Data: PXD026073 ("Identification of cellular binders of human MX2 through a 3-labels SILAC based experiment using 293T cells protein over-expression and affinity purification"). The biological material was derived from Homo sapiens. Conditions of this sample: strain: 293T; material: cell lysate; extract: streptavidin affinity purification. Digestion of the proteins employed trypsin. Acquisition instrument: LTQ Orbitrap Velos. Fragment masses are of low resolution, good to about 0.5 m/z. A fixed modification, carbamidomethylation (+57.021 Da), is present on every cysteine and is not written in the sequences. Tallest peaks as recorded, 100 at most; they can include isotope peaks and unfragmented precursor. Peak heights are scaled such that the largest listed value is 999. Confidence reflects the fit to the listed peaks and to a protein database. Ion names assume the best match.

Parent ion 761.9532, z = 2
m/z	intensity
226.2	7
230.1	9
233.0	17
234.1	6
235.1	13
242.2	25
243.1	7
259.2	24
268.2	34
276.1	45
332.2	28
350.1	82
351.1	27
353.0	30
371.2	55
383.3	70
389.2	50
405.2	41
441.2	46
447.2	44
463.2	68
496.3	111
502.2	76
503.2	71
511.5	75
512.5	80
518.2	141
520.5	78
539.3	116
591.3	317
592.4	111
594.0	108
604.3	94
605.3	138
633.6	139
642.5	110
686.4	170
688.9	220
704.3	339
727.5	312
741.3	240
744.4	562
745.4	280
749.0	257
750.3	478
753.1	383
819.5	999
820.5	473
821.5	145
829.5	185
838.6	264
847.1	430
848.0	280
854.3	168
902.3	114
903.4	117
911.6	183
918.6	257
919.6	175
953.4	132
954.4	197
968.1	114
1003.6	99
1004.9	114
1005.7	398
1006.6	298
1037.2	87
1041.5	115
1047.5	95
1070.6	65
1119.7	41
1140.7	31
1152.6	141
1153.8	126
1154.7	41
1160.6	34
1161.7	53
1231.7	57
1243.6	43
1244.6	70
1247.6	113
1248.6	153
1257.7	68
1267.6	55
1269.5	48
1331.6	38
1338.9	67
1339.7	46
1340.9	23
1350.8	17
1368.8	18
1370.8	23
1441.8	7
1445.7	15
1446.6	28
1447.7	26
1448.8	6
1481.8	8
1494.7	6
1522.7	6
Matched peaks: 268.2 = y2 +IK[+8.0142], 383.3 = y3 +D, 496.3 = y4 +I, 819.5 = y7 +PLI, 918.6 = y8 +V, 1005.7 = y9 +S, 1152.6 = y10 +F, 1267.6 = y11 +D, 1338.9 = y12 +A, 371.2 = b4, 518.2 = b5 +F, 605.3 = b6 +S, 704.3 = b7 +V, 1140.7 = b11, 1368.8 = b13 +DI, 591.3 = y5-H2O, 353.0 = b4-H2O, 686.4 = b7-H2O, 1350.8 = b13-H2O, 753.1 = prec-H2O²⁺, 820.5 = y7 M+1, 919.6 = y8 M+1, 1006.6 = y9 M+1, 1153.8 = y10 M+1, 1339.7 = y12 M+1
Matches:
1. LAADFSVPLIIDIK[+8.0142] (99%)
Chemical formula: C66[13C]6H119N13[15N]2O20; Share of listed intensity explained: 39%; Bond coverage: 10 of 13; Taxon: Homo sapiens